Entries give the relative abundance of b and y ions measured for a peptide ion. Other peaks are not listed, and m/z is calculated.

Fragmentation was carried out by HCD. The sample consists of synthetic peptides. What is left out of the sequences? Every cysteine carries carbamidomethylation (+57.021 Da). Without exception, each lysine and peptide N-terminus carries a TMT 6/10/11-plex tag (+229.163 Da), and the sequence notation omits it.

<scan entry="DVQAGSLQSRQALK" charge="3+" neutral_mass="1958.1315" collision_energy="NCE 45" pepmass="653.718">
<mass_to_charge>345.197 376.276 444.266 466.298 489.360 560.397 572.324 636.349 643.361 688.456 700.383 758.444 787.415 807.978 900.499 1028.557 1115.589</mass_to_charge>
<y>100 56 24 2 22 17 38 2 14 6 22 5 25 7 8 4 3</y>
<label>"b1" "y1" "b2" "y6(2+)" "y2" "y3" "b3" "b10(2+)" "b4" "y4" "b5" "y12(2+)" "b6" "y13(2+)" "b7" "b8" "b9"</label>
</scan>

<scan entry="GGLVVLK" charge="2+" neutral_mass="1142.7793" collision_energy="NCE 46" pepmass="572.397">
<mass_to_charge>287.192 344.213 376.276 429.305 457.297 489.360 556.366 588.428 655.434 687.497 768.518 857.602</mass_to_charge>
<y>13 40 36 61 100 28 85 18 30 6 6 1</y>
<label>"b1" "b2" "y1" "y6(2+)" "b3" "y2" "b4" "y3" "b5" "y4" "b6" "y6"</label>
</scan>

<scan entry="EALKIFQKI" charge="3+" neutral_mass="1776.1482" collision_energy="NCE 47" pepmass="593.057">
<mass_to_charge>359.213 430.250 450.800 489.360 507.342 543.334 580.876 617.418 617.918 644.905 674.460 709.979 764.487 877.571 900.592 1013.676 1288.803</mass_to_charge>
<y>83 100 55 39 22 62 13 30 7 16 5 7 51 25 15 4 6</y>
<label>"b1" "b2" "b4(2+)" "y2" "b5(2+)" "b3" "b6(2+)" "y3" "y6(2+)" "b7(2+)" "y7(2+)" "y8(2+)" "y4" "y5" "b4" "b5" "b7"</label>
</scan>

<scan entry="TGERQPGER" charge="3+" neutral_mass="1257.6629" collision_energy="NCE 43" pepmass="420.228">
<mass_to_charge>175.119 181.095 229.622 304.162 331.218 337.195 361.183 371.701 388.239 401.224 458.236 517.282 586.294 673.383</mass_to_charge>
<y>100 10 4 6 15 19 19 4 23 7 42 21 5 5</y>
<label>"y1" "y3(2+)" "y4(2+)" "y2" "b1" "b4(2+)" "y3" "y6(2+)" "b2" "b5(2+)" "y4" "b3" "y5" "b4"</label>
</scan>

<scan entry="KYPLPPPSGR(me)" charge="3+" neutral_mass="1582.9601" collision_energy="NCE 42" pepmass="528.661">
<mass_to_charge>189.135 215.624 246.156 264.150 294.218 312.677 333.188 375.749 424.276 430.241 480.818 527.294 587.428 624.346 737.430 750.491 834.483 847.544 960.628 997.547</mass_to_charge>
<y>22 4 3 24 41 12 3 100 27 31 61 45 19 75 5 11 17 2 4 5</y>
<label>"y1" "y4(2+)" "y2" "y5(2+)" "b1(2+)" "y6(2+)" "y3" "b2(2+)" "b3(2+)" "y4" "b4(2+)" "y5" "b1" "y6" "y7" "b2" "y8" "b3" "b4" "y9"</label>
</scan>

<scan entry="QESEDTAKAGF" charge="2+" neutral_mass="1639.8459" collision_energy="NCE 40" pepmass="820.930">
<mass_to_charge>166.086 223.108 358.229 487.271 574.303 651.403 674.361 703.346 709.880 722.440 738.391 818.373 823.488 919.421 938.514 990.458 1067.557 1154.589 1283.632</mass_to_charge>
<y>2 2 100 58 20 31 26 22 9 17 6 77 31 23 9 25 3 9 6</y>
<label>"y1" "y2" "b1" "b2" "b3" "y4" "b8(2+)" "b4" "b9(2+)" "y5" "b10(2+)" "b5" "y6" "b6" "y7" "b7" "y8" "y9" "y10"</label>
</scan>

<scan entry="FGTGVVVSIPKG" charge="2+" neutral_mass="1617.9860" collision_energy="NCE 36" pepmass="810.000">
<mass_to_charge>377.239 433.297 434.260 530.350 535.308 592.329 643.434 691.398 730.466 772.484 790.466 829.534 889.534 928.603 976.567 1027.671 1089.651</mass_to_charge>
<y>11 4 6 100 9 14 7 25 14 5 24 11 15 7 22 2 7</y>
<label>"b1" "y2" "b2" "y3" "b3" "b4" "y4" "b5" "y5" "b11(2+)" "b6" "y6" "b7" "y7" "b8" "y8" "b9"</label>
</scan>

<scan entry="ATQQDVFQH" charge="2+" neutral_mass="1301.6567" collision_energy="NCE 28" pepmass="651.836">
<mass_to_charge>156.077 284.135 301.207 402.255 431.204 530.272 645.299 658.372 773.399 872.468 1002.464 1019.536 1147.594</mass_to_charge>
<y>100 12 4 4 18 9 3 10 84 71 3 60 77</y>
<label>"y1" "y2" "b1" "b2" "y3" "y4" "y5" "b4" "b5" "b6" "y8" "b7" "b8"</label>
</scan>

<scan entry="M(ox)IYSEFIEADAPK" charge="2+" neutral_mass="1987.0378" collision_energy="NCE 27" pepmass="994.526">
<mass_to_charge>376.276 377.206 473.328 490.290 544.366 653.353 659.393 730.430 740.385 806.427 859.472 869.428 972.556 1016.496 1119.625 1129.580 1248.667 1258.623 1329.660 1335.699 1444.687 1498.763 1515.724 1611.847</mass_to_charge>
<y>12 13 55 11 100 9 8 13 4 1 13 9 8 7 8 6 2 5 3 5 19 4 6 2</y>
<label>"y1" "b1" "y2" "b2" "y3" "b3" "y4" "y5" "b4" "y12(2+)" "y6" "b5" "y7" "b6" "y8" "b7" "y9" "b8" "b9" "y10" "b10" "y11" "b11" "y12"</label>
</scan>

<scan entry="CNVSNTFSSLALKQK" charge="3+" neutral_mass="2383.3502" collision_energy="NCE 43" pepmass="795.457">
<mass_to_charge>376.276 390.201 431.300 487.842 504.244 504.334 523.360 579.902 603.312 623.418 666.934 690.344 740.469 804.387 861.592 905.435 974.676 1045.713 1052.503 1139.535 1158.797 1226.567 1332.861 1339.651 1410.688</mass_to_charge>
<y>97 63 7 9 100 46 10 5 55 4 4 36 3 38 20 29 11 12 9 7 4 5 4 4 2</y>
<label>"y1" "b1" "y3(2+)" "y4(2+)" "b2" "y2" "y5(2+)" "y6(2+)" "b3" "y7(2+)" "y8(2+)" "b4" "y9(2+)" "b5" "y3" "b6" "y4" "y5" "b7" "b8" "y6" "b9" "y8" "b10" "b11"</label>
</scan>

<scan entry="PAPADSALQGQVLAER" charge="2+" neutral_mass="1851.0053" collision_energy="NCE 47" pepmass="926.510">
<mass_to_charge>175.119 304.162 327.223 375.199 398.260 488.283 495.313 566.350 587.351 681.377 715.410 768.409 772.431 839.446 952.530 1013.574 1080.589 1137.610 1171.643 1286.670 1454.760</mass_to_charge>
<y>100 10 20 16 93 14 2 11 8 44 3 25 9 35 9 3 2 2 15 2 2</y>
<label>"y1" "y2" "b1" "y3" "b2" "y4" "b3" "b4" "y5" "b5" "y6" "b6" "y7" "b7" "b8" "y9" "b9" "b10" "y11" "y12" "y14"</label>
</scan>

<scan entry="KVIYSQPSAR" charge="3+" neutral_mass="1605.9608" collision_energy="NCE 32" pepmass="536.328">
<mass_to_charge>175.119 215.624 246.156 294.218 333.188 343.752 400.294 430.241 481.826 525.342 558.299 587.428 589.371 637.897 645.331 681.413 686.497 716.932 799.581 808.395 921.479 962.644 1020.547 1049.676 1177.734</mass_to_charge>
<y>51 2 4 30 2 56 89 31 37 34 7 4 100 3 30 32 3 22 3 64 26 2 19 3 6</y>
<label>"y1" "y4(2+)" "y2" "b1(2+)" "y3" "b2(2+)" "b3(2+)" "y4" "b4(2+)" "b5(2+)" "y5" "b1" "b6(2+)" "b7(2+)" "y6" "b8(2+)" "b2" "b9(2+)" "b3" "y7" "y8" "b4" "y9" "b5" "b6"</label>
</scan>